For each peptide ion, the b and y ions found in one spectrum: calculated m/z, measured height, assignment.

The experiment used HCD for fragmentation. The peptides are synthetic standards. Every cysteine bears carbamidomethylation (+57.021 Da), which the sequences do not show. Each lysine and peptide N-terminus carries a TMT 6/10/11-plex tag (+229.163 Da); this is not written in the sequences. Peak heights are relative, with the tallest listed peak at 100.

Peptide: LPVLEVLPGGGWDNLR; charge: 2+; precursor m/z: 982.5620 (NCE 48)
	175.119[63] y1
	288.203[14] y2
	343.254[100] b1
	402.246[66] y3
	440.307[15] b2
	517.273[5] y4
	539.375[24] b3
	652.460[13] b4
	703.352[2] y5
	760.374[2] y6
	781.502[23] b5
	817.395[3] y7
	874.417[4] y8
	880.570[5] b6
	971.469[14] y9
	993.655[1] b7
	1084.553[4] y10
	1183.622[5] y11
	1312.664[1] y12
	1425.749[1] y13
	1621.870[2] y15

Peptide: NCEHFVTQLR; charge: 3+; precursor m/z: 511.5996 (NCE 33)
	175.119[15] y1
	288.203[3] y2
	344.213[6] b1
	385.676[100] b4++
	416.262[6] y3
	450.756[9] y7++
	459.210[25] b5++
	504.244[17] b2
	508.745[9] b6++
	517.309[48] y4
	559.269[3] b7++
	595.293[2] y9++
	616.378[63] y5
	623.298[3] b8++
	633.286[61] b3
	679.840[1] b9++
	763.446[51] y6
	770.345[16] b4
	900.505[4] y7

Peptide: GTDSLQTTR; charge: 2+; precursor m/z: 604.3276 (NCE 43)
	175.119[88] y1
	276.167[14] y2
	287.192[14] b1
	377.214[7] y3
	388.239[11] b2
	503.266[75] b3
	505.273[7] y4
	590.298[100] b4
	618.357[10] y5
	703.382[61] b5
	705.389[89] y6
	820.416[10] y7
	831.441[39] b6
	921.464[10] y8
	932.489[7] b7

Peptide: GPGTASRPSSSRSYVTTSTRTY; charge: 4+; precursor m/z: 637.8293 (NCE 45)
	182.081[45] y1
	283.129[34] y2
	287.192[72] b1
	428.746[58] b7++
	439.230[8] y3
	441.266[55] b3
	457.583[18] b12+++
	477.272[16] b8++
	520.788[9] b9++
	540.278[17] y4
	540.948[13] b14+++
	542.314[100] b4
	564.304[19] b10++
	573.971[10] b15+++
	607.820[14] b11++
	613.351[36] b5
	627.310[58] y5
	641.336[12] b17+++
	670.346[15] b18+++
	700.383[27] b6
	703.350[11] y19+++
	704.029[21] b19+++
	711.355[12] y12++
	722.358[13] y20+++
	728.357[57] y6
	754.871[10] y13++
	798.387[36] y14++
	829.405[79] y7
	846.913[75] y15++
	928.473[35] y8
	1091.537[15] y9
	1178.569[16] y10

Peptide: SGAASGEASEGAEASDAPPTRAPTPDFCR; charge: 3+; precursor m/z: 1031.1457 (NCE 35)
	175.119[8] y1
	317.202[5] b1
	335.150[1] y2
	374.224[2] b2
	445.261[7] b3
	482.218[38] y3
	516.298[8] b4
	603.330[5] b5
	659.322[2] y11++
	660.351[3] b6
	694.298[4] y5
	707.848[14] y12++
	743.367[100] y13++
	789.394[11] b7
	800.880[1] y14++
	860.431[8] b8
	879.915[8] y16++
	892.398[6] y7
	947.463[4] b9
	963.435[7] y8
	1008.466[8] y19++
	1065.001[2] b21++
	1076.506[8] b10
	1100.519[2] b22++
	1116.503[2] y21++
	1133.527[4] b11
	1152.021[6] y22++
	1199.570[3] b24++
	1204.564[3] b12
	1216.543[1] y23++
	1245.053[3] y24++
	1288.570[5] y25++
	1305.609[24] b26++
	1324.088[5] y26++
	1333.607[7] b13
	1359.607[2] y27++
	1388.117[4] y28++
	1404.644[2] b14
	1414.690[1] y12
	1459.159[2] b28++
	1485.727[4] y13
	1606.703[17] b16
	1677.740[4] b17

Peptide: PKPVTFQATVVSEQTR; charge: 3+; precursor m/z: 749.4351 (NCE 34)
	175.119[15] y1
	276.167[3] y2
	342.744[31] b2++
	404.225[13] y3
	440.805[26] b4++
	491.328[42] b5++
	533.268[4] y4
	564.863[33] b6++
	620.300[29] y5
	628.892[100] b7++
	664.411[59] b8++
	684.481[8] b2
	714.934[53] b9++
	719.368[46] y6
	764.469[18] b10++
	814.003[14] b11++
	818.437[27] y7
	857.519[5] b12++
	880.602[4] b4
	919.484[35] y8
	960.541[3] y15++
	981.650[5] b5
	990.521[37] y9
	1036.593[8] b15++
	1118.580[16] y10
	1128.718[5] b6
	1265.648[6] y11
	1366.696[6] y12
	1562.817[6] y14

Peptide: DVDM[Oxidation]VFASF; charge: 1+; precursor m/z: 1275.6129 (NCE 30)
	253.118[2] y2
	345.197[27] b1
	444.266[21] b2
	559.292[100] b3
	706.328[35] b4
	805.396[30] b5
	952.465[22] b6
	1023.502[17] b7
	1110.534[5] b8

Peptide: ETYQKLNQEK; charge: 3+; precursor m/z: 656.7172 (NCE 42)
	359.213[57] b1
	376.276[100] y1
	460.260[40] b2
	505.318[37] y2
	554.824[33] b5++
	611.366[12] b6++
	623.324[19] b3
	633.377[23] y3
	668.387[30] b7++
	732.417[17] b8++
	747.420[40] y4
	751.382[37] b4
	754.945[11] y8++
	796.938[15] b9++
	805.469[23] y9++
	860.504[37] y5